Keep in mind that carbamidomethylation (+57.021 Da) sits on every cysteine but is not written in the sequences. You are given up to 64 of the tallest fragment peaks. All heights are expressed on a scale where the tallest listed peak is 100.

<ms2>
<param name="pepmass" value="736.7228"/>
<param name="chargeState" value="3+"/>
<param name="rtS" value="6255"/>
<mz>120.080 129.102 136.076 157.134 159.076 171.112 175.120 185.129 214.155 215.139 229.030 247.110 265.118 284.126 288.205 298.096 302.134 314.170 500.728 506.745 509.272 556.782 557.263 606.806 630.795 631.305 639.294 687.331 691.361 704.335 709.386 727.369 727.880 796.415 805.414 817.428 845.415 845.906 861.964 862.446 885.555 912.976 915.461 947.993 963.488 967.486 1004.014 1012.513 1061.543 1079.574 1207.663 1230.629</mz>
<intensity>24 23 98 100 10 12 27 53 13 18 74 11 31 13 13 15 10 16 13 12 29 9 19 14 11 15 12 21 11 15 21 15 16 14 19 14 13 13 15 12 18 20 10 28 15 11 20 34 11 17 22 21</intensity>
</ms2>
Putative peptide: ALEATIECIKQELTVFQSK
Posterior probability: 0.90
PTMs: only the fixed ones; Calculated mass: 2207.1508 Da; Error: -1.9 ppm; Explained intensity: 42%; Bond coverage: 8 of 18; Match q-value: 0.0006; Source protein: Talin-2 (TLN2, Q9Y4G6); Precursor neutral mass: 2207.147 Da
Interpreted peaks: 509.272 -> y4 | 709.386 -> y6 | 1079.574 -> y9 | 1207.663 -> y10 | 805.414 -> y13(2+) | 861.964 -> y14(2+) | 947.993 -> y16(2+) | 1012.513 -> y17(2+) | 185.129 -> b2 | 314.170 -> b3 | 129.102 -> y1-H2O | 1061.543 -> y9-H2O | 796.415 -> y13-H2O(2+) | 1004.014 -> y17-NH3(2+) | 556.782 -> b10-NH3(2+) | 915.461 -> b16-NH3(2+) | 157.134 -> a2 | 302.134 -> int EAT | 120.080 -> Imm-F

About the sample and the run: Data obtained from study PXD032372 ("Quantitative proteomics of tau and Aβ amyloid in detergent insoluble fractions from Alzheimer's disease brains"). Sampled organism(s): Homo sapiens. The sample: material: frontal cortex; clinical group: Alzheimer's disease. The protease used was trypsin. Acquisition: HCD on Orbitrap Eclipse.